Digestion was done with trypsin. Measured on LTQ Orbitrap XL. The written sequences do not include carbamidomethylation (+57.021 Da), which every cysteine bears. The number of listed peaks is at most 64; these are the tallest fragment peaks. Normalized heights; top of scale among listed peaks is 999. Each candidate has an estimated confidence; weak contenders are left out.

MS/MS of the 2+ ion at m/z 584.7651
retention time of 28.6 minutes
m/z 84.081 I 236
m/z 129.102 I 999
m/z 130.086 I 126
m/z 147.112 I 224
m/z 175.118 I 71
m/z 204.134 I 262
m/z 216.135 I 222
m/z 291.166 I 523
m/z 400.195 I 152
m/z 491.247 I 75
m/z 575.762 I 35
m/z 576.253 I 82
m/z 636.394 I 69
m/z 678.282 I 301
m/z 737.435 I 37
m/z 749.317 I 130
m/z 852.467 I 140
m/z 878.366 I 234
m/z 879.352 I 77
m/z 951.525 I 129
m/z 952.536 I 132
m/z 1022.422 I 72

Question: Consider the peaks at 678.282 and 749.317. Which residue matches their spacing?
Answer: Gap of 71.035 observed, consistent with residue mass 71.037 for alanine (A).

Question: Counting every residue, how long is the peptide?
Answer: 11 residues long.

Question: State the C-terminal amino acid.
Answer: K (lysine).

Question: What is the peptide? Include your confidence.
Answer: RAGDYDAESGK
Match confidence: near certain, 99%
Also possible: n/a

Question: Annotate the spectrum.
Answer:
m/z 147.112: y1 +K
m/z 204.134: y2 +G
m/z 291.166: y3 +S
m/z 491.247: y5 +AE
m/z 400.195: b4
m/z 678.282: b6 +YD
m/z 749.317: b7 +A
m/z 878.366: b8 +E
m/z 1022.422: b10 +SG
m/z 129.102: y1-H2O
m/z 130.086: y1-NH3
m/z 575.762: prec-H2O^2
m/z 576.253: prec-NH3^2
m/z 84.081: immonium K-NH3

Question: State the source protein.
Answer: Retropepsin-like aspartic endopeptidase domain-containing protein (PP_2332, Q88KF8), residues 98 to 108.

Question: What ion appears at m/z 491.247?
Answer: The identity of the m/z 491.247 peak is y5: the last 5 residues (AESGK), charge 1+.

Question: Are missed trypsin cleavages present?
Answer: Cleavage did not occur after R1; the total is 1.